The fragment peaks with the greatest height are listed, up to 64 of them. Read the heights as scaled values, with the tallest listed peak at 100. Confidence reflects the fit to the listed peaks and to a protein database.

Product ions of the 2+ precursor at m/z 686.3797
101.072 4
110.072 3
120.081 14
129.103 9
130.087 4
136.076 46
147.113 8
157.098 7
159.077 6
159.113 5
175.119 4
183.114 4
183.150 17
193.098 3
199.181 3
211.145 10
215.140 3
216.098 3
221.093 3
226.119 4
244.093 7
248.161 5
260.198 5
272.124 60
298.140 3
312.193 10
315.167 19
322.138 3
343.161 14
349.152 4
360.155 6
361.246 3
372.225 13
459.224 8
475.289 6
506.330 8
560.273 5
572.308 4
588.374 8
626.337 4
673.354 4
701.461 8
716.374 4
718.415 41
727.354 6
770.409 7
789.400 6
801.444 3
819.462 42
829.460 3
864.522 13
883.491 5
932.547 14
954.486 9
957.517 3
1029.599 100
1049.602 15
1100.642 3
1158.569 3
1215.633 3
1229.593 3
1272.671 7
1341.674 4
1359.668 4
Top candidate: VGDAPITPDFVLK 99%
Monoisotopic mass: 1370.7446 Da
Mass error: +0.2 ppm
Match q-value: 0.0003
Labelled peaks: 120.081: immonium F, 129.103: a2, 130.087: y1-NH3, 147.113: y1, 157.098: b2, 183.150: internal PI-CO, 211.145: internal PI, 215.140: internal IT, 244.093: internal GDA, 260.198: y2, 272.124: b3, 312.193: internal PIT, 315.167: a4, 343.161: b4, 360.155: internal PDF, 459.224: internal PDFV, 506.330: y4, 572.308: internal PDFVL, 718.415: y6, 819.462: y7, 932.547: y8, 1029.599: y9, 1100.642: y10

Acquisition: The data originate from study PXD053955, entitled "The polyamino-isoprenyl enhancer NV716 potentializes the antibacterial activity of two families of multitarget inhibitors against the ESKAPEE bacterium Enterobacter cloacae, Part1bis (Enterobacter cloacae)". The sample analysed here came from Enterobacter cloacae. Sample details: strain: ATCC 23355; material: cell lysate; extract: streptavidin enrichment of click-labelled proteins. enzyme=trypsin. Analysis was carried out on Q Exactive Plus. Peaks come from MaxQuant's processed lists, in which most multiply charged fragments are given as 1+.